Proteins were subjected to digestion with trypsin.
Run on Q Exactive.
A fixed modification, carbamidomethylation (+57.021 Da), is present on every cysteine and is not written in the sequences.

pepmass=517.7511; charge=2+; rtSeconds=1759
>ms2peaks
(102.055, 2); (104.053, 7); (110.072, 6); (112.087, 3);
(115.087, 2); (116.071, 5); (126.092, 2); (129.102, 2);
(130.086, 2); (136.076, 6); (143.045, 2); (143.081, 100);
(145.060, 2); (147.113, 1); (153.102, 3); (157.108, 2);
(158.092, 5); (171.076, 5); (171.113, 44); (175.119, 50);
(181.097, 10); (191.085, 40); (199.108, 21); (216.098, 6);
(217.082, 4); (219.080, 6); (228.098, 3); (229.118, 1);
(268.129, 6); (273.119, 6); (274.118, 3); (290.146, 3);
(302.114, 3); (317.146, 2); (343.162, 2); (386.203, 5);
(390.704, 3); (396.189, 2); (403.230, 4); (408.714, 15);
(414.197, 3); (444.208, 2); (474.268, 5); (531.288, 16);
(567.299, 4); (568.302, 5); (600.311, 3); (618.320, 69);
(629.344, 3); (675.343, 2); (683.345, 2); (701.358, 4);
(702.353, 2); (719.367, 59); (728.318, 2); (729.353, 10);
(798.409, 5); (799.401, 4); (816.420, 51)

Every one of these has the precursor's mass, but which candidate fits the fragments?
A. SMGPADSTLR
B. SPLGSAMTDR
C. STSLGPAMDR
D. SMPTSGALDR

SMPTSGALDR, option D. Count of matched b and y ions: 4 for A, 2 for B, 2 for C and 10 for D.

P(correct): 99%
Fragment matches: 104.053 imm M; 112.087 imm R-NH3; 145.060 SG internal; 157.108 y1-H2O; 158.092 y1-NH3; 171.113 PT-CO internal; 175.119 y1; 181.097 PT-H2O internal; 191.085 a2; 199.108 PT internal; 216.098 SGA internal; 219.080 b2; 229.118 LD internal; 273.119 y2-NH3; 290.146 y2; 317.146 TSGA internal; 343.162 PTSG internal; 386.203 y3-NH3; 403.230 y3; 408.714 y8^2+; 414.197 PTSGA internal; 474.268 y4; 531.288 y5; 600.311 y6-H2O; 618.320 y6; 701.358 y7-H2O; 719.367 y7; 798.409 y8-H2O; 799.401 y8-NH3; 816.420 y8